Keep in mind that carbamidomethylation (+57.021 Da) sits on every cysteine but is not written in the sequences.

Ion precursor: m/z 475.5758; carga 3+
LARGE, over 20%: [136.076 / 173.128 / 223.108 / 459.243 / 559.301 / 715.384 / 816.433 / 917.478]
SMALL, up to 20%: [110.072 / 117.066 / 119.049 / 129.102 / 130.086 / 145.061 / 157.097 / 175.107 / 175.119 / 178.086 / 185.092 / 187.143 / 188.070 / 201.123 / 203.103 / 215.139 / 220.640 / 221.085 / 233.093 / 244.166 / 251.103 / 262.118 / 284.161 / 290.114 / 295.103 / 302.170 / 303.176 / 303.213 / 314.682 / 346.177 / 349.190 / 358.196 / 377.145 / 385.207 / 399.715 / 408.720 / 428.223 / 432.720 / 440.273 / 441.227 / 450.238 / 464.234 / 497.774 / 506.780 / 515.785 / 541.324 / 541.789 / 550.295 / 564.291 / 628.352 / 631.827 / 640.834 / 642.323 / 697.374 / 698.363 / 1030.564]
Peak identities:
136.08: immonium Y
715.38: y6
459.24: y8++
559.30: y10++
816.43: y7
173.13: int SL-CO
223.11: int SY-CO
917.48: y8
175.12: y1
408.72: y7++
515.79: y9++
628.35: y5
358.20: y6++
251.10: int SY
201.12: int SL
440.27: y3
290.11: b3-H2O
145.06: b2
117.07: a2
541.32: y4
640.83: y11++
450.24: y8-H2O++
550.30: y10-H2O++
303.21: y2
506.78: y9-H2O++
399.72: y7-H2O++
185.09: int TT-H2O
203.10: int TT
314.68: y5++
233.09: int SY-H2O
215.14: int LT
175.11: int TT-CO
377.15: b4-H2O
187.14: int LT-CO
284.16: int SLT-H2O
631.83: y11-H2O++
110.07: immonium H
302.17: int SLT
697.37: y6-H2O
220.64: y3++
1030.56: y9
349.19: y6-H2O++
698.36: y6-NH3
Ranking:
  GSYSLTTSSTHKR	0.99
PTMs: none
Chemical formula: C59H97N19O22
Theoretical neutral mass: 1423.7056 Da
Error: +0.0 ppm
Share of listed intensity explained: 88%
Precursor neutral mass: 1423.706 Da
Order taken from the database: G1-S2

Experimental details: In terms of species, the sample is from Homo sapiens. Tandem mass spectra were obtained by HCD.